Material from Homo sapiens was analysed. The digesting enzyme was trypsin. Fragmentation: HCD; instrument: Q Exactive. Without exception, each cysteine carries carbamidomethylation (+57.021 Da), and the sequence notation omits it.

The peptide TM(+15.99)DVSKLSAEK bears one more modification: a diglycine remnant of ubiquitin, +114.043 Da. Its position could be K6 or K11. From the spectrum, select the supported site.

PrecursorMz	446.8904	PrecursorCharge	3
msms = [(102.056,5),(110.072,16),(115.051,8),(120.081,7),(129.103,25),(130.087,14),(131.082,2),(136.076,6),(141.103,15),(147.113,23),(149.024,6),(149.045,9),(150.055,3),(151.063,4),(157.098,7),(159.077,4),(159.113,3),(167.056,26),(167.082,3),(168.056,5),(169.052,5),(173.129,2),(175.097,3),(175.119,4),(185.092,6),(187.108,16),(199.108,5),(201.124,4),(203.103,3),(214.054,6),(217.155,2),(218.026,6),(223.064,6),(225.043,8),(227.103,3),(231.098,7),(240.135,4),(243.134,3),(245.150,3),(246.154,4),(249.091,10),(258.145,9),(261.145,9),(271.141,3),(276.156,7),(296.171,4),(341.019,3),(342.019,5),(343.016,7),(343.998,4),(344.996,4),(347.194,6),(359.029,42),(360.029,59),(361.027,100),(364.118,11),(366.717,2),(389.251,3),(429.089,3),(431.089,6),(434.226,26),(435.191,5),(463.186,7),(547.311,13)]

Site = K6; peptide = TM(+15.99)DVSK(+114.04)LSAEK. Judged by y1 at 147.113, y4 at 434.226 and y5 at 547.311, the fit is to K6 and not to K11.

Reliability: confident
Fragment assignments:
434.226,y4
129.103,y1-H2O
147.113,y1
130.087,y1-NH3
547.311,y5
364.118,b3
249.091,b2
258.145,y2-H2O
463.186,b4
276.156,y2
185.092,b2-CH4SO
347.194,y3
435.191,a4
102.056,immonium E